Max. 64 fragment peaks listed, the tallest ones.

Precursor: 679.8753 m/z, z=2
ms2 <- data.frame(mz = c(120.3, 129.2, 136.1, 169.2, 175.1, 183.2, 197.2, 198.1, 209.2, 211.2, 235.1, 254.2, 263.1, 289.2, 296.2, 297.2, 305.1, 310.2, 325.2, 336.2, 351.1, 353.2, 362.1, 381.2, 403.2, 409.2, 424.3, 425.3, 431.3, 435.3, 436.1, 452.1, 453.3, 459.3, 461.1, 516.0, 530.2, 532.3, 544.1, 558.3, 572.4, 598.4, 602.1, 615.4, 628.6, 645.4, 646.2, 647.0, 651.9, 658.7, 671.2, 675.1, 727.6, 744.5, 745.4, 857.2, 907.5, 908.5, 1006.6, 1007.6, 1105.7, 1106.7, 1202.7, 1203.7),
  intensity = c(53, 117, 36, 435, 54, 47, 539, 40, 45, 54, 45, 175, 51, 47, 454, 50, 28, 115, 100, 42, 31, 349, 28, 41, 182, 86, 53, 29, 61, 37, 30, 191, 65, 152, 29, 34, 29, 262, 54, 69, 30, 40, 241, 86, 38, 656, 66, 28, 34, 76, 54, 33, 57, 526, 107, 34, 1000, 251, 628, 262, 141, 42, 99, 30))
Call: [Carbamyl]-LPVVYVIENNR, moderate
Precursor neutral mass: 1357.736 Da
Peak assignments:
a1: 129.2
imm Y: 136.1
y1: 175.1
b2: 254.2
y2: 289.2
a3: 325.2
b3-NH3: 336.2
b3: 353.2
y3: 403.2
a4: 424.3
b4-NH3: 435.3
b4: 452.1
b4+i: 453.3
y4: 532.3
b5-NH3: 598.4
y10^2: 602.1
b5: 615.4
y5: 645.4
y5+i: 646.2
y6: 744.5
y6+i: 745.4
y7: 907.5
y7+i: 908.5
y8: 1006.6
y8+i: 1007.6
y9: 1105.7
y9+i: 1106.7
y10: 1202.7
y10+i: 1203.7

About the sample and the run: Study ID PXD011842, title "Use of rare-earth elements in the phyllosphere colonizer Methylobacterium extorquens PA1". Species of origin: Methylorubrum extorquens PA1. Sample details: strain: PA1; material: bacterial cells. The digestion used trypsin. The instrument in this experiment was Orbitrap Fusion; ions were fragmented by HCD. Fragment tolerance: 0.5 m/z.